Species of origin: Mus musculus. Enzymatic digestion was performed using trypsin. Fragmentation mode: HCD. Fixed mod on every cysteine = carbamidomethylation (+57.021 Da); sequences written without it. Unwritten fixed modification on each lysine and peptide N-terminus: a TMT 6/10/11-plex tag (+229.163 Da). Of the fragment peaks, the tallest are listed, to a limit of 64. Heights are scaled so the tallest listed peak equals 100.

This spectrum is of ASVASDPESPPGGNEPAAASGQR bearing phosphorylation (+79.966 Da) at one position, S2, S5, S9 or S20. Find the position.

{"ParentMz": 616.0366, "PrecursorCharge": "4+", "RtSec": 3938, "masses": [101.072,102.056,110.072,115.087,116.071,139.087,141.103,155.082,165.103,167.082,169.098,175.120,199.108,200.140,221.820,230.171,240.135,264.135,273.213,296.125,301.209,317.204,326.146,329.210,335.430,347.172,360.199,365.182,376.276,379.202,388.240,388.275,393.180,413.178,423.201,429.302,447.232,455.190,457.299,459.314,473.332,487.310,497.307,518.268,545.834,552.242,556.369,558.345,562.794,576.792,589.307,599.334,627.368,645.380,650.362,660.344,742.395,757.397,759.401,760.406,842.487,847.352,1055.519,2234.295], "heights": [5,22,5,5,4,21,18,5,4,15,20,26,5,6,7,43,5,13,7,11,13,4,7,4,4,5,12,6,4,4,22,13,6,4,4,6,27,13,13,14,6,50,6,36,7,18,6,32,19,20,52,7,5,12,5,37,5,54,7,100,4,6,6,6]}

The site is S9, and the peptide is written ASVASDPES(ph)PPGGNEPAAASGQR. Checked against b5 at 645.380 and b6 at 760.406: S9 fits, no fit for S5. The ions b3 at 487.310, b4 at 558.345 and b6 at 760.406 fit S9 and not S2. When tested against y6 at 589.307, y7 at 660.344 and y8 at 757.397, the placement at S9 holds and the placement at S20 does not.

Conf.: firm
Fragment assignments: y1 at 175.120; y3 at 360.199; y4 at 447.232; y5 at 518.268; y6 at 589.307; y7 at 660.344; y8 at 757.397; y8(2+) at 379.202; b1 at 301.209; b2 at 388.240; b3 at 487.310; b4 at 558.345; b5 at 645.380; b6 at 760.406; b5-H2O at 627.368; b6-H2O at 742.395; b9-H3PO4 at 1055.519; a1 at 273.213; a3 at 459.314; PA-CO internal at 141.103; PG internal at 155.082; PA internal at 169.098; PAA internal at 240.135; PGGN internal at 326.146; PPGGN internal at 423.201; PGGNE internal at 455.190; PPGGNE internal at 552.242; immonium Q at 101.072; immonium E at 102.056; cleaved tag at 230.171